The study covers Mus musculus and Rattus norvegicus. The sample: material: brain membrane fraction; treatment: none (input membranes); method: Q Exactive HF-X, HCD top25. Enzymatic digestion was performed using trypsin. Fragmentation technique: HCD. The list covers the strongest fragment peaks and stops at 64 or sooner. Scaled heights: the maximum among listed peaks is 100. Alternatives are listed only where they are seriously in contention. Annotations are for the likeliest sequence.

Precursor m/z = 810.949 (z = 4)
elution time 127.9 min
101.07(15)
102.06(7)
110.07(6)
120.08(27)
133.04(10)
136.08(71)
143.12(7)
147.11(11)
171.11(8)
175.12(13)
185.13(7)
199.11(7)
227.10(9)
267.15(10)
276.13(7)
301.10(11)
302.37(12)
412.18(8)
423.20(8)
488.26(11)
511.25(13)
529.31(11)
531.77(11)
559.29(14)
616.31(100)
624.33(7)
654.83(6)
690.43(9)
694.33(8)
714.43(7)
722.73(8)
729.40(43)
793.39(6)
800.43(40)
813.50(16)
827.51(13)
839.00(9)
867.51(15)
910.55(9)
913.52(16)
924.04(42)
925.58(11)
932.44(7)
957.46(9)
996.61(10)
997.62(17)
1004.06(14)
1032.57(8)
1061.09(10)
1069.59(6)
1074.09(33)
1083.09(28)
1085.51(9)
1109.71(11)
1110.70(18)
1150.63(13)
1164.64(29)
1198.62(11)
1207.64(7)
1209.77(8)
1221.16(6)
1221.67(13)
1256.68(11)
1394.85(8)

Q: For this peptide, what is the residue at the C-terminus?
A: Arginine, R.

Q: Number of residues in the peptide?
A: Its length is 31 residues.

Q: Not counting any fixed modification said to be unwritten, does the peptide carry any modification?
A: Yes. To report: carbamidomethylation on C18.

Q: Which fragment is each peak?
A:
mz,ion
175.12,y1
488.26,y5
559.29,y6
616.31,y7
729.40,y8
800.43,y9
913.52,y10
1207.64,y24^2
714.43,b6
827.51,b7
690.43,b12^2
839.00,b15^2
867.51,b16^2
924.04,b17^2
1004.06,b18^2
1032.57,b19^2
1083.09,b20^2
1164.64,b21^2
1221.16,b22^2
1256.68,b23^2
1198.62,y24-18^2
1074.09,b20-18^2
143.12,internal GL-28
171.11,internal GL
185.13,internal LA
199.11,internal PT
102.06,E immonium
120.08,F immonium
133.04,C(cam) immonium
136.08,Y immonium
1221.67,b22^2 M+1

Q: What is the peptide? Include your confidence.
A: {"RPLSFLLPTVVRPAEGLC[+57.0215]GTYLALGANGAAR": "98%"}

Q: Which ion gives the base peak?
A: Ion: y7. m/z: 616.31. Corresponds to the last 7 residues (GANGAAR), charge 1+.

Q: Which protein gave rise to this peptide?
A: Glutathione hydrolase 7 (Ggt7, Q99JP7, Mus musculus), residues 538 to 568; number of other genes with the same peptide: 1.

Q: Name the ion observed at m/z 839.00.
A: The ion observed at m/z 839.00 is b15^2. It represents the first 15 residues (RPLSFLLPTVVRPAE), charge 2+.